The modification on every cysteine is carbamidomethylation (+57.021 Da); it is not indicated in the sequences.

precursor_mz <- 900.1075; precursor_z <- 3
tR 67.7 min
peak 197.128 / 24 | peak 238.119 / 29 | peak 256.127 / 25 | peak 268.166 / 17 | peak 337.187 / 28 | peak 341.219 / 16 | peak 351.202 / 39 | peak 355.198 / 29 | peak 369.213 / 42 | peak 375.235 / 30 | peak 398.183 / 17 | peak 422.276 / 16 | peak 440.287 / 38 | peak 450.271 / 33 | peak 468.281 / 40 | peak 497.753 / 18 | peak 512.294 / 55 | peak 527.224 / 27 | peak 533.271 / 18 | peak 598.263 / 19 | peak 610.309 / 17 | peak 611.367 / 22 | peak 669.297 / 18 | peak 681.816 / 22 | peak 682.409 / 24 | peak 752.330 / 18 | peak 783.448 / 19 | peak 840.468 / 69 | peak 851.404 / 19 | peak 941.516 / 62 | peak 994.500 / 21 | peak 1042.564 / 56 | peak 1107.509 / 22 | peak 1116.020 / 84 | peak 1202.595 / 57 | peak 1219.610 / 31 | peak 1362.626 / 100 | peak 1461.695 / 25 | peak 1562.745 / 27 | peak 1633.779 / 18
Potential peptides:
1) VPASLPWNEAATVCCTTGTAVHTVR | confident
Modified residues: only the fixed ones
Molecular formula: C115H184N34O37S2
Bond coverage: 17 of 24
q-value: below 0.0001
Protein match: Oxidoreductase, zinc-binding dehydrogenase family (MXAN_4266, Q1D4I2)
Protein positions: 135-159
Organism: Myxococcus xanthus
Measured neutral mass: 2697.301 Da
Order taken from the database: V1-P2, P6-E9, T19-A20, T23-R25
Peak identities: y(3) = 375.235, y(4) = 512.294, y(5) = 611.367, y(7) = 783.448, y(8) = 840.468, y(9) = 941.516, y(10) = 1042.564, y(11) = 1202.595, y(12) = 1362.626, y(12)++ = 681.816, y(13) = 1461.695, y(14) = 1562.745, y(15) = 1633.779, y(20)++ = 1116.020, b(2) = 197.128, b(3) = 268.166, b(4) = 355.198, b(5) = 468.281, b(9) = 994.500, y(20)-NH3++ = 1107.509, b(4)-H2O = 337.187, b(5)-H2O = 450.271, b(12)-H2O = 1219.610, a(5) = 440.287, PASL internal = 369.213, PWN internal = 398.183, PWNE internal = 527.224, PWNEA internal = 598.263, PWNEAA internal = 669.297

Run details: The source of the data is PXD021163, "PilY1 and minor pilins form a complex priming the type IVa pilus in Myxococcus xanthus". This sample is of Myxococcus xanthus DK 1622 origin. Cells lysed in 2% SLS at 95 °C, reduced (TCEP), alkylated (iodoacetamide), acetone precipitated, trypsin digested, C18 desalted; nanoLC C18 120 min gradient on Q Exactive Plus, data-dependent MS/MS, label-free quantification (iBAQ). Recorded for this sample: strain: DK1622 derivative. Protease: trypsin.